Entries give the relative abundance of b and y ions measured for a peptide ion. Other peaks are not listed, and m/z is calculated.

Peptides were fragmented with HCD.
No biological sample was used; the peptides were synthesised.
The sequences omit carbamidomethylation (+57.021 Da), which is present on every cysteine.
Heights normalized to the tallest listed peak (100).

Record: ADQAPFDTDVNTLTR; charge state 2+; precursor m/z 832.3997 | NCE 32
175.119	7	y1+
187.071	10	b2+
276.167	3	y2+
315.130	46	b3+
386.167	15	b4+
389.251	2	y3+
490.298	3	y4+
604.341	8	y5+
639.820	24	y11++
675.338	5	y12++
703.410	16	y6+
818.437	11	y7+
919.484	21	y8+
1034.511	21	y9+
1181.580	14	y10+
1278.632	100	y11+
1349.670	10	y12+

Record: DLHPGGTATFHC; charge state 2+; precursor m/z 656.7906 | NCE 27
179.048	7	y1+
316.107	18	y2+
366.177	100	b3+
463.176	4	y3+
474.206	10	y9++
542.735	32	y10++
564.224	3	y4+
567.770	16	b11++
577.273	2	b6+
599.277	8	y11++
635.261	2	y5+
749.358	1	b8+
793.330	3	y7+
850.351	8	y8+
947.404	86	y9+
997.474	8	b10+
1134.533	2	b11+

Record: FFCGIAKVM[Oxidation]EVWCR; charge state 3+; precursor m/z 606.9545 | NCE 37
175.119	86	y1+
261.118	6	y3++
295.144	54	b2+
335.150	40	y2+
455.175	16	b3+
521.229	100	y3+
562.273	34	y8++
597.792	42	y9++
620.297	82	y4+
654.334	16	y10++
682.844	28	y11++
749.340	76	y5+
762.860	26	y12++
896.375	68	y6+
995.444	58	y7+
1123.539	20	y8+
1194.576	18	y9+

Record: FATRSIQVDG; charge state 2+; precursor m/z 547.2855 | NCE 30
191.066	51	y2+
219.113	17	b2+
290.135	16	y3+
338.692	3	b6++
402.722	38	b7++
418.193	3	y4+
452.256	4	b8++
476.262	6	b4+
509.769	3	b9++
563.294	6	b5+
676.378	34	b6+
774.410	2	y7+
804.436	100	b7+
903.505	30	b8+
946.495	5	y9+

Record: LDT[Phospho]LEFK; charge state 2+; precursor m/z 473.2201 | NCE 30
147.113	92	y1+
229.118	73	b2+
294.181	100	y2+
423.224	36	y3+
536.308	29	y4+
832.349	71	y6+

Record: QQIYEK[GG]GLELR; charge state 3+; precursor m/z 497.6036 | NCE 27
175.119	5	y1+
257.124	7	b2+
265.668	3	y4++
288.203	22	y2+
370.208	4	b3+
415.248	30	y6++
417.246	37	y3+
452.730	2	b6++
479.769	11	y7++
530.330	22	y4+
561.301	30	y8++
587.351	100	y5+
617.843	15	y9++
662.314	8	b5+
829.489	12	y6+
958.532	5	y7+
1121.595	1	y8+

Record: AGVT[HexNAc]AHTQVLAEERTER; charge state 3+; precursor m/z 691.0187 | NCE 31
129.066	2	b2+
175.119	30	y1+
228.134	8	b3+
345.680	14	y5++
405.209	3	y3+
502.262	4	y8++
561.310	10	y4+
615.826	10	y10++
666.349	40	y11++
690.353	29	y5+
691.352	100	b12++
734.879	77	y12++
770.397	54	y13++
890.433	3	y7+
922.461	4	y14++

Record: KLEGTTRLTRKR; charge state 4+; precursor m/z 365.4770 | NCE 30
175.119	13	y1+
303.214	2	y2+
337.227	3	y5++
363.560	26	y9+++
406.574	54	y10+++
444.269	100	y11+++
544.836	16	y9++
578.844	5	b10++
609.357	14	y10++